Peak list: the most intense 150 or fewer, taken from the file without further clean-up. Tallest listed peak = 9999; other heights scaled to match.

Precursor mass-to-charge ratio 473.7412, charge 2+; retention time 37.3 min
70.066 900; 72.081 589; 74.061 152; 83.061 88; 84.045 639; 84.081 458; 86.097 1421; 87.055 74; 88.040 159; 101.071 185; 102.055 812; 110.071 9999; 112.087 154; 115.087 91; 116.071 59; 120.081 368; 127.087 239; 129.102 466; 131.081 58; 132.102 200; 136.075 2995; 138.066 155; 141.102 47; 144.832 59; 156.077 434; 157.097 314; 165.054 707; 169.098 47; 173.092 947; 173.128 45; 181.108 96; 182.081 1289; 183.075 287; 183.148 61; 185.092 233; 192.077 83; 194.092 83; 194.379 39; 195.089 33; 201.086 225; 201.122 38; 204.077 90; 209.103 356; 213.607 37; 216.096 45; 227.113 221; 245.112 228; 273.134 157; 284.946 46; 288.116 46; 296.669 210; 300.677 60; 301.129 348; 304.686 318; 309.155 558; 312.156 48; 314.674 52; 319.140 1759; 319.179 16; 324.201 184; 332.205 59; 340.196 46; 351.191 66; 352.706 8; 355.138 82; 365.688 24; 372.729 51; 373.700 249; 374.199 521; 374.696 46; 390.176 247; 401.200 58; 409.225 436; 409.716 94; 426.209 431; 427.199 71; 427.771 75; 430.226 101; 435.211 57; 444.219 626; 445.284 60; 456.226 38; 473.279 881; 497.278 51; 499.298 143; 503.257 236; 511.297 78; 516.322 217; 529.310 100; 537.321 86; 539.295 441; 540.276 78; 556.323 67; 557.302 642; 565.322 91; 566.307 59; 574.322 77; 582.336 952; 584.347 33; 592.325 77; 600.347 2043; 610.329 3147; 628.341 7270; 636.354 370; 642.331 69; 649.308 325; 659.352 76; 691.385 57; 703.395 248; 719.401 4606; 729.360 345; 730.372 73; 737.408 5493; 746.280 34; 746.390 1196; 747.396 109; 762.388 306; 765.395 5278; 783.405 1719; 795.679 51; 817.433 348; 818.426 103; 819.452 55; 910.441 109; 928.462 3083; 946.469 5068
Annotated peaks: y1 (182.08); y2 (319.14); y3 (390.18); y4 (503.26); y5 (659.35); y6 (746.39); y6++ (373.70); y7 (817.43); y7++ (409.23); b2 (201.09); b3 (288.12); b4 (444.22); b5 (557.30); b6 (628.34); b6++ (314.67); b7 (765.40); y2-H2O (301.13); y5-NH3 (642.33); y6-NH3 (729.36); b2-H2O (183.08); b4-H2O (426.21); b4-NH3 (427.20); b4-H2O++ (213.61); b5-H2O (539.30); b5-NH3 (540.28); b6-H2O (610.33); b7-H2O++ (374.20); a1 (102.06); a2 (173.09); a5 (529.31); a6 (600.35); a7 (737.41); parent (946.47); internal-AH-CO (181.11); internal-AH (209.10); imm(E-H2O) (84.05); imm(L/I) (86.10); imm(H) (110.07); imm(R-NH3) (112.09); imm(Y) (136.08); y6 13C (747.40)
Plausible peptides:
1. EASRLAHY, 0.99
Modified residues: none
Elemental formula: C41H63N13O13
Theoretical neutral mass: 945.4668 Da
Explained intensity: 70%
Observed mass: 945.468 Da

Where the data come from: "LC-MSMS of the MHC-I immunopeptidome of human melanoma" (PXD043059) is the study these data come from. Source organism: Homo sapiens. Recorded for this sample: extract: MHC class I immunoprecipitated peptides. Which protease was used? None; the peptides were measured undigested. The spectra were recorded on orbitrap.